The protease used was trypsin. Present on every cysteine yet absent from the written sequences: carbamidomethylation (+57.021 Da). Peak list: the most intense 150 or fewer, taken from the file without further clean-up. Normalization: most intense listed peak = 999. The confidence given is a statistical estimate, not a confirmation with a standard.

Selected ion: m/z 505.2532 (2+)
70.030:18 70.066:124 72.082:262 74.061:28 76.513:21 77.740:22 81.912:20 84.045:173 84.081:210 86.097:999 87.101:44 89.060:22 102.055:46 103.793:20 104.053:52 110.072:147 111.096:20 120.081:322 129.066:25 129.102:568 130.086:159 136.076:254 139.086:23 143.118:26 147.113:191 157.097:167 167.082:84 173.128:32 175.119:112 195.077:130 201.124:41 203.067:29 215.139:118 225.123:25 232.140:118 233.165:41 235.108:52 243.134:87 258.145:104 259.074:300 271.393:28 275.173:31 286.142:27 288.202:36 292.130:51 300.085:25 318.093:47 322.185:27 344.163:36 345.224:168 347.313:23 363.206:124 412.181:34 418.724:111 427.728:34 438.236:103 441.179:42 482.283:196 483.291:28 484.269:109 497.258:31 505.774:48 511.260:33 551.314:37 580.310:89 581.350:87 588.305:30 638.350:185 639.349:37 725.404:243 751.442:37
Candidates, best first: {"(pyro)-QM(ox)ISLYQK": "99%"}
Theoretical neutral mass: 1008.4950 Da
Bond coverage: 6 of 7
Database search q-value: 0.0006
Protein match: UTP--glucose-1-phosphate uridylyltransferase (galU, A0A0K9MLR4)
Protein's organism: Helicobacter pylori
Observed mass: 1008.492 Da
Stretches of unproven order: Q1-M2
Peak identities: 84.05: a1 | 84.08: immonium K-NH3 | 86.10: immonium L/I | 87.10: immonium L/I iso1 | 104.05: immonium M | 129.10: y1-H2O | 130.09: y1-NH3 | 136.08: immonium Y | 147.11: y1 | 195.08: b2-CH4SO | 258.15: y2-NH3 | 259.07: b2 | 275.17: y2 | 344.16: a3 | 438.24: y3 | 441.18: b4-H2O | 551.31: y4 | 638.35: y5 | 639.35: y5 iso1 | 751.44: y6